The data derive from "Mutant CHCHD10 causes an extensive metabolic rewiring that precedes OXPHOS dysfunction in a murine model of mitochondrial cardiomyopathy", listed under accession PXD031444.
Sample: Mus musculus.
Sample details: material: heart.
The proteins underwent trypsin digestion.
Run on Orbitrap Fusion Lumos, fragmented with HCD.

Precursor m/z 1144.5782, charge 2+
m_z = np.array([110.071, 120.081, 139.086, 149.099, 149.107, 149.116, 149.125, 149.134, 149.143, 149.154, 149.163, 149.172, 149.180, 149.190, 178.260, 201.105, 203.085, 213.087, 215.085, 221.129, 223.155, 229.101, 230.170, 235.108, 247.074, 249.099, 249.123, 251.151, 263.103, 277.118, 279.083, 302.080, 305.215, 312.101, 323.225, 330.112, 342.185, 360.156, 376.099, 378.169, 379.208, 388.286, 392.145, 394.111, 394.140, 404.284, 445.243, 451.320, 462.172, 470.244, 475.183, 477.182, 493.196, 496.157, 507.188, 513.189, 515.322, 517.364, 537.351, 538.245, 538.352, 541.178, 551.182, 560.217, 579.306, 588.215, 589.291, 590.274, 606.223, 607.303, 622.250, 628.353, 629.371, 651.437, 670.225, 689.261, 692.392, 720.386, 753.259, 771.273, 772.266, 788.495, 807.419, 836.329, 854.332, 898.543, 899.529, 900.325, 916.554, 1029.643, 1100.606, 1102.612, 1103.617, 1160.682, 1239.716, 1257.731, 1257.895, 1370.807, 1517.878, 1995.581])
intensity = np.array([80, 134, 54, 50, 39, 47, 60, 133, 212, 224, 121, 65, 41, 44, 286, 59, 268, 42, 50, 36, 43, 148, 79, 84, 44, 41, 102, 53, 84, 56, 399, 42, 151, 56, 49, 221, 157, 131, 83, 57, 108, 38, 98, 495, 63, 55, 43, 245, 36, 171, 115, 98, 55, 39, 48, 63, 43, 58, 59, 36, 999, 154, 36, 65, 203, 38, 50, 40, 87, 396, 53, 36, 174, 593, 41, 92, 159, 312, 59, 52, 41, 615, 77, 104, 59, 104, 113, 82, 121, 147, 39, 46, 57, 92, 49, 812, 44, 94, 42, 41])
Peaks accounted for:
y1 451.32
y2 538.35
y3 651.44
y4 788.50
y5 916.55
y6 1029.64
y7 1160.68
y8 1257.73
y8^2 629.37
y9 1370.81
y10 1517.88
b2 279.08
b3 394.11
b4 541.18
b5 670.23
b6 771.27
y5-H2O 898.54
y5-NH3 899.53
y8-H2O 1239.72
b2-CH4SO 215.09
b3-CH4SO 330.11
b3-H2O 376.10
b4-CH4SO 477.18
b5-CH4SO 606.22
b6-H2O 753.26
b7-H2O 900.33
PM-CO internal 201.11
TF-CO internal 221.13
HI-CO internal 223.16
PM internal 229.10
DF-CO internal 235.11
TF internal 249.12
HI internal 251.15
DF internal 263.10
FE internal 277.12
LPM internal 342.19
FET-H2O internal 360.16
FET internal 378.17
LQH internal 379.21
DFE internal 392.15
PMLQ internal 470.24
DFET internal 493.20
PMLQH internal 607.30
PMLQHI internal 720.39
Imm-H 110.07
Imm-F 120.08
whole tag 305.22
Peptide call: MM[Oxidation]DFETFLPMLQHISK[TMTpro] (prob. 55%) / M[Oxidation]MDFETFLPMLQHISK[TMTpro] (prob. 40%)
The doubt is over which residue is modified.
Protein match: Myosin light chain 3 (Myl3, P09542)
Location: 117-132
Taxon: Mus musculus